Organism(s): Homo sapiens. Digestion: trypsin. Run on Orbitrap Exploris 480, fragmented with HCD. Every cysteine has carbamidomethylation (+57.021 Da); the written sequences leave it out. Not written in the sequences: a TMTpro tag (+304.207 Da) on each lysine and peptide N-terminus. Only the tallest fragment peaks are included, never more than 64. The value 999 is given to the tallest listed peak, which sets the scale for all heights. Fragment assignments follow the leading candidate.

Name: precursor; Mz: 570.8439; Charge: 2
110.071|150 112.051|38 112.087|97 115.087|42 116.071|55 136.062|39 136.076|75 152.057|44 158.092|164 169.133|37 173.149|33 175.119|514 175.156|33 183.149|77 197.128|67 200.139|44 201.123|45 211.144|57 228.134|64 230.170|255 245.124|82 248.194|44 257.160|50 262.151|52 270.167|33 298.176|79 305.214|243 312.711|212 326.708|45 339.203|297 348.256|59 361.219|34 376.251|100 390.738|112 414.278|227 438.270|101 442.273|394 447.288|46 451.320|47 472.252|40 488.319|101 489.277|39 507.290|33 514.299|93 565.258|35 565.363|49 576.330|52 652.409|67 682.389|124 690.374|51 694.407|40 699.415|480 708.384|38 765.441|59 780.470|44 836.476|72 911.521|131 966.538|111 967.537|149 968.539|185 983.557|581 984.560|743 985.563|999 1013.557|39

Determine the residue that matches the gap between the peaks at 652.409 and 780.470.
The interval measures 128.061 and matches glutamine (Q), residue mass 128.059.

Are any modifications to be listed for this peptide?
No.

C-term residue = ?
R, that is, arginine.

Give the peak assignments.
175.119 → y1+
262.151 → y2+
361.219 → y3+
489.277 → y4+
699.415 → y6+
442.273 → b1+
652.409 → b3+
780.470 → b4+
390.738 → b4++
158.092 → y1-NH3+
245.124 → y2-NH3+
472.252 → y4-NH3+
682.389 → y6-NH3+
414.278 → a1+
339.203 → int(PIQ)
438.270 → int(PIQV)
110.071 → imm. H
112.087 → imm. R-NH3
305.214 → whole tag

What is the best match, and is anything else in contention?
HPIQVSR (prob. 0.95)

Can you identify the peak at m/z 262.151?
For m/z 262.151, the assignment is y2+: the last 2 residues (SR), charge 1+.

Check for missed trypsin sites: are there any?
No.

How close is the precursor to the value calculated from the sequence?
Against the calculated m/z of 570.8441, the error is -0.3 ppm.

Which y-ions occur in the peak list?
y1, y2, y3, y4 and y6.